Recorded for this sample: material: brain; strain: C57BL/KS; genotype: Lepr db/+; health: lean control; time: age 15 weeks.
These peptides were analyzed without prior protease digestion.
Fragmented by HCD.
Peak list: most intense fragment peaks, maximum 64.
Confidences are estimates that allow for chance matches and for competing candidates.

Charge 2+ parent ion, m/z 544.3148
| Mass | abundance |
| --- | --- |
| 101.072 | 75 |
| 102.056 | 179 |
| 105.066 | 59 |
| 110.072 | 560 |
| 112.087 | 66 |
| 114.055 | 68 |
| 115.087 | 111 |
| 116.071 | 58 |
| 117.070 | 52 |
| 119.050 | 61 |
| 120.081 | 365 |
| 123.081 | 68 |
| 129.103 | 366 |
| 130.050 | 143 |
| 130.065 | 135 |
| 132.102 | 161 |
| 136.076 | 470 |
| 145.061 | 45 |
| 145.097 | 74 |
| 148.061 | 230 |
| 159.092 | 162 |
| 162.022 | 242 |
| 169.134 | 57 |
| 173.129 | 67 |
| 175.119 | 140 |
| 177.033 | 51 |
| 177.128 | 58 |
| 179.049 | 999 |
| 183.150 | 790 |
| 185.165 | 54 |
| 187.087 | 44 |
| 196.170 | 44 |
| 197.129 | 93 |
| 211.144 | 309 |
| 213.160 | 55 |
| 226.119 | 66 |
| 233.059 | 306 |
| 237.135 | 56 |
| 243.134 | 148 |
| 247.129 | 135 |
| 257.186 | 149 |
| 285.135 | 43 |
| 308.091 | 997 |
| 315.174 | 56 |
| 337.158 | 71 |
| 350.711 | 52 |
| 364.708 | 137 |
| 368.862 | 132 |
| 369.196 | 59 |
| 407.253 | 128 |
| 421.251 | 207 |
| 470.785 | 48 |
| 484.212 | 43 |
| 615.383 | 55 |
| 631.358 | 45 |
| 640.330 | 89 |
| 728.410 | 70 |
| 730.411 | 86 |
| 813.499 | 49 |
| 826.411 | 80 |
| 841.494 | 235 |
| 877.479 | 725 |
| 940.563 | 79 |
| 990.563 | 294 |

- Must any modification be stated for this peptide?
  No, there is none to report.

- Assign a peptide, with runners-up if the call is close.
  {"PLFDRVLVE": "very high, 99%"}

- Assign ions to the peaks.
  a2: 183.15
y7: 877.48
F immonium: 120.08
b2: 211.14
y8: 990.56
b7: 841.49
y1: 148.06
b7++: 421.25
E immonium: 102.06
y1-H2O: 130.05
b6++: 364.71
y2: 247.13
y6: 730.41
b8: 940.56
b6: 728.41
R-NH3 immonium: 112.09
b5++: 315.17
y5: 615.38
a7: 813.50
b8++: 470.79

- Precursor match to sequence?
  Taking 544.3109 as the calculated m/z, the error equals +7.1 ppm.

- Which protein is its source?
  10 kDa heat shock protein, mitochondrial (Hspe1, Q64433), residues 11 to 19.